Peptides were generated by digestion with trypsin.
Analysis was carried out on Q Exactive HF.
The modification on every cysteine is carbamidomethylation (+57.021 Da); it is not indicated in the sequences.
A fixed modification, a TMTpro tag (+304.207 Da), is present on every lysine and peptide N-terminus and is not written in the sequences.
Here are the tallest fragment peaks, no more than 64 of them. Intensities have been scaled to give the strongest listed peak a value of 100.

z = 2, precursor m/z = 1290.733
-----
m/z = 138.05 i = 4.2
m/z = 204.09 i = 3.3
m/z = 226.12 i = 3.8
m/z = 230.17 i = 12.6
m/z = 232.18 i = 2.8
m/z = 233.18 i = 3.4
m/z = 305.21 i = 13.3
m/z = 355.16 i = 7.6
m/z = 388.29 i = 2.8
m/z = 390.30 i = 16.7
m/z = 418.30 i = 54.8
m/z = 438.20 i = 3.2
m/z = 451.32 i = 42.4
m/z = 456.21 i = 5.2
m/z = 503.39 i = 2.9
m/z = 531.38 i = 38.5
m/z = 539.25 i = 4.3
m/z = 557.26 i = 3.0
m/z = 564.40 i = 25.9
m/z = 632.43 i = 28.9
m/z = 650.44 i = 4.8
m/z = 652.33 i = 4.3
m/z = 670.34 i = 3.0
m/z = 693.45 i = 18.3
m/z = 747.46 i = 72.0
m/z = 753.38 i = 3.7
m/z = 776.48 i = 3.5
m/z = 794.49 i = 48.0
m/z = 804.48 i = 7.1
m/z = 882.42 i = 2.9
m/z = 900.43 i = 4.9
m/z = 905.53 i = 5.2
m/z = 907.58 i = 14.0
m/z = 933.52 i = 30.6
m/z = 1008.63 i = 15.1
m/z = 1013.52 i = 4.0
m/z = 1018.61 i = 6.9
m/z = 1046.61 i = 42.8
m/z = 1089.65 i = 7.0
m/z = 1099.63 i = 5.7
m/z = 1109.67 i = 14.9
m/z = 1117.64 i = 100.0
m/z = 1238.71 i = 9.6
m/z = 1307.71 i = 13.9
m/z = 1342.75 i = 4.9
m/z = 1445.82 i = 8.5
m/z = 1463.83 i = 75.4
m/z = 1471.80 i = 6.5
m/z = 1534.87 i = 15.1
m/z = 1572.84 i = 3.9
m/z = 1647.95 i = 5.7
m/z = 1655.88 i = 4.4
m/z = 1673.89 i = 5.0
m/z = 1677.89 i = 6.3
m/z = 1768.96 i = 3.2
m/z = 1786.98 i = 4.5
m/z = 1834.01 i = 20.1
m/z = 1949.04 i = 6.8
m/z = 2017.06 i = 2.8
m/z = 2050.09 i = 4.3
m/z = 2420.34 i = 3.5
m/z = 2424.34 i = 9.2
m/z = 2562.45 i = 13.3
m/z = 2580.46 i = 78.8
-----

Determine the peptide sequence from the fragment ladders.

Precursor neutral mass is 2579.451 Da (m/z 1290.733, charge state 2+).

Series: y; read from: C-terminus; start: water plus a proton (19.018):
y1 451.32: +432.30 = K(+304.21)
y2 564.40: +113.08 = L/I
y3 693.45: +129.05 = E
y4 794.49: +101.04 = T
y5 907.58: +113.09 = L/I
y6 1008.63: +101.05 = T
y7 1109.67: +101.04 = T
y8 1238.71: +129.04 = E
y10 1463.83: +225.12 = possibly P + Q
y11 1534.87: +71.04 = A
y12 1647.95: +113.08 = L/I
y? 1834.01: +186.06 = possibly W, or A + D, or E + G
y? 1949.04: +115.03 = possibly D
y? 2050.09: +101.05 = T
Between the last y ion and the whole peptide (MH+): 530.37 = possibly L/I + L/I, after taking off the terminal +304.21

b ladder (N-terminus first), start = proton (1.007):
b1 418.30: +417.29 = L/I with the terminal +304.21
b2 531.38: +113.08 = L/I
b3 632.43: +101.05 = T
b4 747.46: +115.03 = possibly D
b5 804.48: +57.02 = G
b6 933.52: +129.04 = E
b7 1046.61: +113.09 = L/I
b8 1117.64: +71.03 = A
b10 1342.75: +225.11 = possibly P + Q
b11 1471.80: +129.05 = E
b12 1572.84: +101.04 = T
b13 1673.89: +101.05 = T
b14 1786.98: +113.09 = L/I
b16 2017.06: +230.08 = possibly E + T
Beyond the last b ion, up to the whole peptide (MH+, less water): 545.39 = possibly K(+304.21) + L/I

These singly charged ions give only part of the sequence: LLT[115.03]GELA[225.11]ETTLTELK. L is written for L/I.

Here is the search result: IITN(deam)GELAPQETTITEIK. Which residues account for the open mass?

Gap 115.03 -> N(deam) (115.027)
Gap 225.11 -> PQ (225.111)
The peptide's calculated mass is 2579.455 Da.

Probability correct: 99%
Fragment assignments: 451.32 y1, 564.40 y2, 693.45 y3, 794.49 y4, 907.58 y5, 1008.63 y6, 1109.67 y7, 1238.71 y8, 1463.83 y10, 1534.87 y11, 1647.95 y12, 1834.01 y14, 1949.04 y15, 2050.09 y16, 418.30 b1, 531.38 b2, 632.43 b3, 747.46 b4, 804.48 b5, 933.52 b6, 1046.61 b7, 1117.64 b8, 1342.75 b10, 1471.80 b11, 1572.84 b12, 1673.89 b13, 1786.98 b14, 2017.06 b16, 776.48 y4-H2O, 1445.82 y10-H2O, 1099.63 b8-H2O, 1655.88 b13-H2O, 1768.96 b14-H2O, 390.30 a1, 503.39 a2, 905.53 a6, 1018.61 a7, 1089.65 a8, 2580.46 parent, 226.12 internal-PQ, 355.16 internal-PQE, 456.21 internal-PQET, 557.26 internal-PQETT, 670.34 internal-PQETTI, 305.21 whole tag